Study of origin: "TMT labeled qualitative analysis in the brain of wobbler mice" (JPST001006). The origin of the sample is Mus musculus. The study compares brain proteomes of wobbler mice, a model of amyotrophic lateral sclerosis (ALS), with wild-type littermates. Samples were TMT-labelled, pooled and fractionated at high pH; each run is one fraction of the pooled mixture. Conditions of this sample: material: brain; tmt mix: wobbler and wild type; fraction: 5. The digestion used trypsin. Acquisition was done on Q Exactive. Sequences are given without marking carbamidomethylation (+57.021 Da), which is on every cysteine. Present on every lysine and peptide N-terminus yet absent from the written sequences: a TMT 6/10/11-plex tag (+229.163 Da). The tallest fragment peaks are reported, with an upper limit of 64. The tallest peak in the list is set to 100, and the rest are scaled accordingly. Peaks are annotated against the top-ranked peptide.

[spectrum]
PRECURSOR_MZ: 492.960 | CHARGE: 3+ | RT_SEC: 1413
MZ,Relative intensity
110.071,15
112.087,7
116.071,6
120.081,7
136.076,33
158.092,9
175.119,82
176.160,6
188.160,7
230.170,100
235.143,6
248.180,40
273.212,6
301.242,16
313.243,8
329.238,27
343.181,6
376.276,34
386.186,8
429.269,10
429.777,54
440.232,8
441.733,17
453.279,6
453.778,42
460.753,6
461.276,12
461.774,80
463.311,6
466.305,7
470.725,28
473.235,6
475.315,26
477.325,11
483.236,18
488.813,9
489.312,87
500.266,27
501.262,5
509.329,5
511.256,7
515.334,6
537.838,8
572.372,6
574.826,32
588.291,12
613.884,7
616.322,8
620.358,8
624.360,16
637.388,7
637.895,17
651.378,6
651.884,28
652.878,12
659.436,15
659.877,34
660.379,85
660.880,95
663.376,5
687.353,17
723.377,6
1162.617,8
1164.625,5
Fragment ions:
y1	175.119
y4	500.266
y5++	429.269
y7++	574.826
b1	329.238
b3	620.358
b4++	489.312
b5++	537.838
b7++	651.884
y1-NH3	158.092
y3-NH3	386.186
y4-NH3	483.236
a1	301.242
imm. R-NH3	112.087
imm. Y	136.076
tag ion	230.170
Candidate sequences:
* VYQKPPMR (fairly high)
Modified residues: only the fixed ones; Formula: C62[13C]8H115N15[15N]2O15S; Calculated monoisotopic mass: 1475.8688 Da; Share of listed intensity explained: 37%; Cleavages seen: 5 of 7; Protein match: Catenin delta-2 (Ctnnd2, O35927); Taxon: Mus musculus